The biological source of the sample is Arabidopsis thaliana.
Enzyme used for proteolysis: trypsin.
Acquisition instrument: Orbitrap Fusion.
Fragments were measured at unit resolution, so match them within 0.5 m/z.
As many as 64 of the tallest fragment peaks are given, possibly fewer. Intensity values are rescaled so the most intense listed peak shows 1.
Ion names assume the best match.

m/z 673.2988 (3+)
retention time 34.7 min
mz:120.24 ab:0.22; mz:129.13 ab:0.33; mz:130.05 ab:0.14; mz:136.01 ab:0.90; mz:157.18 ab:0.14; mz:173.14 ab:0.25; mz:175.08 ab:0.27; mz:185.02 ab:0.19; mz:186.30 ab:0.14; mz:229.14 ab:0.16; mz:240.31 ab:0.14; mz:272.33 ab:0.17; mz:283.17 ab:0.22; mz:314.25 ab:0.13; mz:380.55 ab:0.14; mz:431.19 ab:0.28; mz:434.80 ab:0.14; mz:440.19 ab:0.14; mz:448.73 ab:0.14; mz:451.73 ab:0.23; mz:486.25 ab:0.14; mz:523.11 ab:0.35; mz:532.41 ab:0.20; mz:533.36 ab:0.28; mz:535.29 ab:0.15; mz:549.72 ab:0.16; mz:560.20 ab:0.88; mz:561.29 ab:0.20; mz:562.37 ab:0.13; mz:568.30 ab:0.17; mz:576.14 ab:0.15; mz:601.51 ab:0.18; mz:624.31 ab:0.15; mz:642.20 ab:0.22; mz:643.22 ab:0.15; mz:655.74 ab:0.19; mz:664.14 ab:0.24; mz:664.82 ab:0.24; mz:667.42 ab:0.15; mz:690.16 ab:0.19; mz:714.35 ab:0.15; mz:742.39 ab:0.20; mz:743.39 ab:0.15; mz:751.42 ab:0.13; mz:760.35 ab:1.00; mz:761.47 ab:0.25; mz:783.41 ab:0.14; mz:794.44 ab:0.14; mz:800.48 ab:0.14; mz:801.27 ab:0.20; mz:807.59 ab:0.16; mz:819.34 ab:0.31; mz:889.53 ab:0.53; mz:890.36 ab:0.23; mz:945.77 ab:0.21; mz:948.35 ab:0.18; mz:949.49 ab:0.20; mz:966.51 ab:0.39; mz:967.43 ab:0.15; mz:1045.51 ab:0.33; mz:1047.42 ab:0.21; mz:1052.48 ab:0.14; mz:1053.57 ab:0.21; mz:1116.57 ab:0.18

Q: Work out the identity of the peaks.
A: {"imm. Y": 136.01, "y(1)": 175.08, "y(3)": 431.19, "y(4)": 560.20, "y(4) isotope": 561.29, "precursor-H2O+++": 667.42, "b(6)": 690.16, "y(6)-H2O": 742.39, "y(6)": 760.35, "y(6) isotope": 761.47, "b(13)++": 794.44, "b(7)-H2O": 801.27, "b(7)": 819.34, "y(7)": 889.53, "y(7) isotope": 890.36, "b(8)-H2O": 948.35, "b(8)": 966.51, "b(8) isotope": 967.43, "y(8)": 1052.48}

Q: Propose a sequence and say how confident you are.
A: EKMDDAEFYESLEQQR 0.99

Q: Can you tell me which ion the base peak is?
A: At m/z 760.35 the ion is y(6), which denotes the last 6 residues (SLEQQR), charge 1+.

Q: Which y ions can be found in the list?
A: y1, y3, y4, y6, y7 and y8.

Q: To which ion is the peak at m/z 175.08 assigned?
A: The ion observed at m/z 175.08 is y(1). It represents the last residue (R), charge 1+.

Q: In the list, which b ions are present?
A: b6, b7, b8 and b13.